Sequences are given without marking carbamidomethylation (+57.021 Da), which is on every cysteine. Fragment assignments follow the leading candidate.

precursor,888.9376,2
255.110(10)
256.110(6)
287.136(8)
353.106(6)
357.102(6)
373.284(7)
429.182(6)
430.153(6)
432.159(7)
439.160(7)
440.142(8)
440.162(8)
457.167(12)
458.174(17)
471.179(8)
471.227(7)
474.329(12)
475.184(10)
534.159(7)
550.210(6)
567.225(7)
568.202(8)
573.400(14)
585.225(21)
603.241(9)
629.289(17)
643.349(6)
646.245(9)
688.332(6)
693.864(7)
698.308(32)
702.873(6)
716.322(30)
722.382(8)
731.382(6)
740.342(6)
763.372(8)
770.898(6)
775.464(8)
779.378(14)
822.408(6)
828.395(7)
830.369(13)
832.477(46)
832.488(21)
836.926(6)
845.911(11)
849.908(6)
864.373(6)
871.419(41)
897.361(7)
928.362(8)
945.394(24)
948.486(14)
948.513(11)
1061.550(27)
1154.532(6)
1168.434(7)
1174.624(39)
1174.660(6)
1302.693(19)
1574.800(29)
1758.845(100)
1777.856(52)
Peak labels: 287.136: internal-GTQ | 357.102: b4-NH3 | 373.284: y3 | 457.167: b5-H2O | 474.329: y4 | 475.184: b5 | 573.400: y5 | 585.225: b6-H2O | 603.241: b6 | 688.332: a7 | 693.864: y13-NH3²⁺ | 698.308: b7-H2O | 716.322: b7 | 722.382: y14-NH3²⁺ | 775.464: y7 | 779.378: y15-NH3²⁺ | 822.408: y16-H2O²⁺ | 830.369: b8 | 832.477: y8 | 928.362: b9-NH3 | 945.394: b9 | 1061.550: y10 | 1174.624: y11 | 1302.693: y12 | 1574.800: y15
Peptide candidates:
1. DSNGTQLNDGDSVTLIK - 99%
Modified residues: none
Chemical formula: C72H121N21O31
Intensity explained: 46%
Protein: PhnA protein (phnA, Q57C48)
Protein's organism: Brucella abortus
Precursor neutral mass: 1775.861 Da
Order not shown by the fragments: D1-S2, N3-T5, D11-S12, L15-K17

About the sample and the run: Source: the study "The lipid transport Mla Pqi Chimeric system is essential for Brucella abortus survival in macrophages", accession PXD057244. This one is from Brucella abortus. The study characterises Mpc, a lipid transport complex with homology to the Mla and Pqi systems, in Brucella abortus, looking at its roles in envelope stress tolerance, macrophage survival and outer membrane vesicle lipid composition. This proteomics dataset is a Strep-tag pull-down of MpcA from a strain carrying chromosomal MpcA-StrepTag, used to identify its interaction partners. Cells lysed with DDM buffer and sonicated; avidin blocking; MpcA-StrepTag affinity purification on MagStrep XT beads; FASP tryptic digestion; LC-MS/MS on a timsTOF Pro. Conditions of this sample: material: cell lysate; extract: Strep-tag affinity pull-down of MpcA (MagStrep XT beads). Peptides were produced with trypsin as the protease. Analysis was carried out on timsTOF Pro.